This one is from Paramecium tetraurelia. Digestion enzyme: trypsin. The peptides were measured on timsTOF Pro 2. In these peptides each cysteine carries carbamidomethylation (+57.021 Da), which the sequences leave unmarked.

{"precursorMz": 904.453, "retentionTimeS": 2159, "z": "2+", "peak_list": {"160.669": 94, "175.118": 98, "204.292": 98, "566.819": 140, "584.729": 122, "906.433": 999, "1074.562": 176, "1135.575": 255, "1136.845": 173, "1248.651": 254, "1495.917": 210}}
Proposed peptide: ASQCIITKPYLNEDR 90%
Formula: C77H126N22O26S | Monoisotopic mass: 1806.8934 Da | Matched intensity: 61% | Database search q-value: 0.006
Marked peaks: 175.118: y1; 906.433: y7; 1135.575: y9; 1248.651: y10